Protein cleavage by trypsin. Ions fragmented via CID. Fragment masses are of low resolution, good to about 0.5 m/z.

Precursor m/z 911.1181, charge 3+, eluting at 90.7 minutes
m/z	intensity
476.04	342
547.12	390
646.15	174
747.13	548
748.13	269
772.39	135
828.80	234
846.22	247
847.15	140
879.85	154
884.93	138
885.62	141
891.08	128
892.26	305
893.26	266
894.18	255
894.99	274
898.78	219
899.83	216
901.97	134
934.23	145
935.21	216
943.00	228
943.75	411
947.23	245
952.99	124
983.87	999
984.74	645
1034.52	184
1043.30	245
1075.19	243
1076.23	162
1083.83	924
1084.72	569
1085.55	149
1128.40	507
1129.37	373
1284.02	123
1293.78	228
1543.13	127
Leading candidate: LPDATFSYFDAADELQTVTVADLTK
Estimated probability: 0.90
Formula: C123H187N27O43
Calculated mass: 2730.3276 Da
Error: +1.8 ppm
Explained intensity: 58%
Bond coverage: 9 of 24
Observed mass: 2730.332 Da
Explained peaks: 476.04 y4 | 547.12 y5 | 646.15 y6 | 747.13 y7 | 748.13 y7 13C | 772.39 b14 2+ | 828.80 b15 2+ | 846.22 y8 | 847.15 y8 13C | 894.99 b8 | 934.23 b17-H2O 2+ | 943.75 b17 2+ | 947.23 y9 | 983.87 b18-H2O 2+ | 1043.30 b19 2+ | 1075.19 y10 | 1076.23 y10 13C | 1083.83 b20-H2O 2+ | 1128.40 b21 2+ | 1284.02 b24-H2O 2+